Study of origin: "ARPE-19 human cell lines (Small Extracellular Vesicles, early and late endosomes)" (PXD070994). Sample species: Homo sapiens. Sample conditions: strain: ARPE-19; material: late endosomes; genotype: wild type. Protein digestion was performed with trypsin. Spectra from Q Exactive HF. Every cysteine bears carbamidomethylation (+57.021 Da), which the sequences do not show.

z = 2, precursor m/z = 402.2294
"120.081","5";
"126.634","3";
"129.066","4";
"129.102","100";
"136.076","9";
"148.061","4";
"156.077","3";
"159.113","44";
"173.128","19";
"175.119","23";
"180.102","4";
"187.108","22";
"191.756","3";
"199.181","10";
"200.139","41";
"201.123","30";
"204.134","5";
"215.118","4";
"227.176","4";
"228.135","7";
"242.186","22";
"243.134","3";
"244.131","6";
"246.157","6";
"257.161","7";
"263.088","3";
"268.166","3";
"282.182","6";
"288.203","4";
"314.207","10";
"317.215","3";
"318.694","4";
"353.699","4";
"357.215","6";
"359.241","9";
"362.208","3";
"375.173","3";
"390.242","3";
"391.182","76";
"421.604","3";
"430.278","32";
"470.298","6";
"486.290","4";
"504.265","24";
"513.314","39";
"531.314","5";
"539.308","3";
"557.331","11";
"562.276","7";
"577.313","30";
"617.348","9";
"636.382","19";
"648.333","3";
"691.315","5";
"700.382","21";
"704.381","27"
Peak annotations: {"y1": 148.061, "y2": 263.088, "y3": 391.182, "y4": 504.265, "y5": 617.348, "y6": 704.381, "b2": 187.108, "b3-H2O": 282.182, "a2": 159.113, "int(SLI)": 314.207, "int(IKD)": 357.215, "int(LIKD)": 470.298}
Top hit: VSLIKDE (confidence 99%)
PTMs: none; Elemental formula: C35H62N8O13; Backbone bonds with an ion: 6 of 6; Source protein: Syntaxin-binding protein 3 (STXBP3, O00186); Protein's organism: Homo sapiens; Precursor neutral mass: 802.444 Da; Order not fixed by the main ion series: none